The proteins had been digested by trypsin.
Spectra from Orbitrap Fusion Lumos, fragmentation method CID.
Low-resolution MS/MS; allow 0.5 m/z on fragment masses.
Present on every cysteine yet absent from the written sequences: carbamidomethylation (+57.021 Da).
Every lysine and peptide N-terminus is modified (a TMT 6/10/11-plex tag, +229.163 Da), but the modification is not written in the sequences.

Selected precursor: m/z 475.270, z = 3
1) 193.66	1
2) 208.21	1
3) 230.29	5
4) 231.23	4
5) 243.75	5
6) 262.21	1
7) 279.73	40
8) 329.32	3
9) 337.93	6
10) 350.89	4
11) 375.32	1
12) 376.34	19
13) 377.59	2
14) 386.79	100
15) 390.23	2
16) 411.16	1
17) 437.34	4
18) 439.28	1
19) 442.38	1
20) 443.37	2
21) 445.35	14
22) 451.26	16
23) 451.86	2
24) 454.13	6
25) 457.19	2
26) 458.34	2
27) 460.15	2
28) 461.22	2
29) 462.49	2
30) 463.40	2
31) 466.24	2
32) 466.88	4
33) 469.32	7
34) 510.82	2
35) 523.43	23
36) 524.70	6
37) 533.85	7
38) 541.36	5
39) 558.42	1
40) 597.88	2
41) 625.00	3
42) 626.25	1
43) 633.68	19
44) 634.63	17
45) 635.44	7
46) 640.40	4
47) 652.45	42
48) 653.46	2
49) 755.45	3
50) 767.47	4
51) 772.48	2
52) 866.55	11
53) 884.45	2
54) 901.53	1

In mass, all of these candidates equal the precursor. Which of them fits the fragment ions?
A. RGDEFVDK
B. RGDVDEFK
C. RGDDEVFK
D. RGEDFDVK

B: RGDVDEFK. How many b and y ions match? 8 for A, 16 for B, 11 for C and 4 for D.

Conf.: 99%
Peak identities: y1 376.34, y2 523.43, y3 652.45, y4 767.47, y5 866.55, b3^2 279.73, b4^2 329.32, b5 772.48, b5^2 386.79, b6 901.53, b6^2 451.26, b3-NH3 541.36, b4-NH3 640.40, b5-NH3 755.45, prec-H2O^3 469.32, y3 isotope 653.46